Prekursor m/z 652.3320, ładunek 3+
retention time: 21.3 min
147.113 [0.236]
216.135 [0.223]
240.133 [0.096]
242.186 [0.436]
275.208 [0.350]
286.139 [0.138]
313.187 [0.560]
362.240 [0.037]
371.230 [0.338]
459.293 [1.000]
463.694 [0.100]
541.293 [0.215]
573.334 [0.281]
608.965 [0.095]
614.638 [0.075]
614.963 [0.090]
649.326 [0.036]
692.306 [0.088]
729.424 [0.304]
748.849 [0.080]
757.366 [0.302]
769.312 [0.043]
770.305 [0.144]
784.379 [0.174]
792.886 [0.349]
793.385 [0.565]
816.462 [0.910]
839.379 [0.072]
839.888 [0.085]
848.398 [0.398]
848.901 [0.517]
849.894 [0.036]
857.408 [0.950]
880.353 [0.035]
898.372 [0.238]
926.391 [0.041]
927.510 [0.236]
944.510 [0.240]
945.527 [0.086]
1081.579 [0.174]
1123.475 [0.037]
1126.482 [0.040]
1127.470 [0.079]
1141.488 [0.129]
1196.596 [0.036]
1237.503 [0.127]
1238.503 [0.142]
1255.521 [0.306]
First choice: LKEASETDHQSGVNPSKK (99%)
Mods: none; Theoretical neutral mass: 1953.9756 Da; Error: -0.7 ppm; Bonds covered: 15 of 17; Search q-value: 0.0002; Measured neutral mass: 1953.974 Da; Residues the ladder does not order: S5-E6, G12-V13
Fragment assignments: 147.113 [y1] | 216.135 [SK internal] | 242.186 [b2] | 275.208 [y2] | 313.187 [PSK internal] | 362.240 [y3] | 371.230 [b3] | 459.293 [y4] | 541.293 [y10²⁺] | 573.334 [y5] | 614.638 [y17³⁺] | 649.326 [y12²⁺] | 729.424 [y7] | 748.849 [b14²⁺] | 757.366 [y14²⁺] | 784.379 [y15-NH3²⁺] | 792.886 [y15²⁺] | 793.385 [y15²⁺ iso1] | 816.462 [y8] | 848.398 [y16-H2O²⁺] | 848.901 [y16-NH3²⁺] | 857.408 [y16²⁺] | 944.510 [y9] | 1081.579 [y10] | 1196.596 [y11]

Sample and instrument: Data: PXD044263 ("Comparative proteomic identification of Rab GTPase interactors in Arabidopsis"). This one is from Arabidopsis thaliana. Sample conditions: strain: Col-0; material: roots; treatment: naphthyl acetic acid; dose: 5 µM; time: 3 days after treatment (17 days growth); medium: 0.3x Murashige and Skoog, 1% sucrose, liquid; extract: anti-GFP co-immunoprecipitation of crosslinked microsomes. Proteins were cut into peptides with trypsin. Source instrument: Q Exactive.